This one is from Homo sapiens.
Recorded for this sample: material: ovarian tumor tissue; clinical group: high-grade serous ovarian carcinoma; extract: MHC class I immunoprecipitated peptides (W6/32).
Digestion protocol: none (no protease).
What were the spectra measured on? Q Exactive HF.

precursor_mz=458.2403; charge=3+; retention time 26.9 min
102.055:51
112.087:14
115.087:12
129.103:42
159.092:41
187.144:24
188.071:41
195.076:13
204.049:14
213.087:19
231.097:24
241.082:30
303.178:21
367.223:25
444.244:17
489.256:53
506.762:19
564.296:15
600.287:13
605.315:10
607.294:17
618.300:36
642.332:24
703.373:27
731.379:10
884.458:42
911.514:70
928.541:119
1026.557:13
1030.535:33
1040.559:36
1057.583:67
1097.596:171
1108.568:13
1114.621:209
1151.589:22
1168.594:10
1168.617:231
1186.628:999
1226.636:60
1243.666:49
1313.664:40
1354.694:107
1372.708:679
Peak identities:
- 489.256: y3 +QRW
- 618.300: y4 +E
- 731.379: y5 +L
- 444.244: y6++ +R
- 1114.621: y8 +AR
- 1243.666: y9 +E
- 642.332: b5
- 884.458: b7 +LE
- 506.762: b8++ +Q
- 1168.617: b9 +R
- 600.287: y4-H2O
- 1026.557: y7-NH3
- 1097.596: y8-NH3
- 1226.636: y9-NH3
- 241.082: b2-H2O
- 1151.589: b9-NH3
- 102.055: a1
- 231.097: a2
- 1372.708: precursor
- 112.087: imm R-NH3
- 159.092: imm W
Ranked matches: {"EEARRLEQRW": "99%"}
Monoisotopic mass: 1371.7007 Da | Mass error: -1.2 ppm | Backbone bonds with an ion: 8 of 9 | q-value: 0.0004 | Organism: Homo sapiens | Neutral mass: 1371.699 Da | Residues whose order the peaks leave open: A3-R4